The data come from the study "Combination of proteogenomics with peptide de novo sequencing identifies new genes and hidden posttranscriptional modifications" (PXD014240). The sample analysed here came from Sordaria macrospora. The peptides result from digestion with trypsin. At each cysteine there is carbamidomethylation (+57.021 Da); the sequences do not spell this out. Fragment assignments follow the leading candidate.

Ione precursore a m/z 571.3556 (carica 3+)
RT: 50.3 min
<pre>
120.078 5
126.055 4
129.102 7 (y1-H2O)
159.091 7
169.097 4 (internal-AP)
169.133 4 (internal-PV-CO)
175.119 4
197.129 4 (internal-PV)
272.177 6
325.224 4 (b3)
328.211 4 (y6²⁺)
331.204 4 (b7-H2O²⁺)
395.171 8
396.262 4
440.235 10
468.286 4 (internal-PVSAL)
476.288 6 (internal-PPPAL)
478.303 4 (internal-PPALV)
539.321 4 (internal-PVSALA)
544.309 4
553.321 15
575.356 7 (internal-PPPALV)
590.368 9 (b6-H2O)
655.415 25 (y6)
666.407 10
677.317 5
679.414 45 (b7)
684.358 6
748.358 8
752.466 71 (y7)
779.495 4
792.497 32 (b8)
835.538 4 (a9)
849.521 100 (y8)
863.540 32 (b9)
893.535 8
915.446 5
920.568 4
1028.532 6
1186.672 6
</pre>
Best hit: KPVPVSALAPPPALVQK
How sure: 90%
Runners-up: none found
Mods: none
Elemental formula: C81H138N20O20
Mass error: +3.1 ppm
Share of listed intensity explained: 74%
Bond coverage: 6 of 16
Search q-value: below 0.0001
Taxon: Sordaria macrospora
Neutral mass: 1711.045 Da
Apparently also in the isolation window: EPWIVGHNLLIAHGR, charge 3, m/z 571.32; its peaks: y1 175.12, y4 440.24, y5 553.32, y6 666.41, y7 779.50, y8 893.54